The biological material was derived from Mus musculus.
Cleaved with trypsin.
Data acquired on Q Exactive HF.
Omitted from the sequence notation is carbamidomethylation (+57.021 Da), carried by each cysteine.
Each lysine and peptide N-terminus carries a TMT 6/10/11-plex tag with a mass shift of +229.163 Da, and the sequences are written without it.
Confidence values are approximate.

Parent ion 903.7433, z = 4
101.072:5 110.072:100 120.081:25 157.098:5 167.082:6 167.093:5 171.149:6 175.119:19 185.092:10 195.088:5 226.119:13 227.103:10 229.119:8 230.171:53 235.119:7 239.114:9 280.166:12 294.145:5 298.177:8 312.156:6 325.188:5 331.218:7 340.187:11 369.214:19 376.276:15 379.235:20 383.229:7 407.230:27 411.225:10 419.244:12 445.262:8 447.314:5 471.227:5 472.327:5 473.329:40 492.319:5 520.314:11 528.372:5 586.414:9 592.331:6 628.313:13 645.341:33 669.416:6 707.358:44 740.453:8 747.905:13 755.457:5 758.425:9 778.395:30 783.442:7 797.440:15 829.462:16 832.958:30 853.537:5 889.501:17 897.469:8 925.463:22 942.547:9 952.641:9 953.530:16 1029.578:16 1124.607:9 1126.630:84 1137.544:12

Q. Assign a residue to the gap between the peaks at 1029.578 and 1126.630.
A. The two peaks differ by 97.052; this matches proline (P), residue mass 97.053.

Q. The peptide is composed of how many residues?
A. A total of 28 residues.

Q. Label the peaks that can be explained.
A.
  110.072 imm. H
  1126.630 y10
  230.171 intact tag
  707.358 b4
  645.341 y5
  832.958 b11^2+
  778.395 b5
  120.081 imm. F
  925.463 b6
  369.214 internal PSLA
  175.119 y1
  889.501 b12^2+
  829.462 y7
  1029.578 y9
  953.530 b13^2+
  797.440 b10^2+
  747.905 b9^2+
  628.313 y5-NH3
  1137.544 b8
  280.166 internal PSL-H2O
  419.244 y3
  340.187 internal IPE
  227.103 internal PE
  185.092 internal PS
  411.225 internal AIPE
  758.425 y6
  942.547 y8
  239.114 internal TH
  1124.607 b16^2+
  298.177 internal PSL
  740.453 internal PDKVA
  897.469 a6
  445.262 b2
  235.119 internal HP
  331.218 b1
  669.416 internal PDKV
  167.082 internal PS-H2O
  592.331 b3
  471.227 internal PELM
  101.072 imm. Q
  853.537 internal PDKVAI
  528.372 internal KVA
  157.098 internal PS-CO

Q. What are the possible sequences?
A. TNFDAFPDKVAIQLNDTHPSLAIPELMR
Reliability: 99%

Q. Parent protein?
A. Glycogen phosphorylase, muscle form (Pygm, Q9WUB3), residues 325 to 352; the same sequence is also encoded elsewhere (other genes: 1).

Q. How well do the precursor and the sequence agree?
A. Against the calculated m/z of 903.7379, the error is +6.0 ppm.

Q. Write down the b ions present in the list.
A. b1, b2, b3, b4, b5, b6, b8, b9, b10, b11, b12, b13 and b16.

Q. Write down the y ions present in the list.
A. y1, y3, y5, y6, y7, y8, y9 and y10.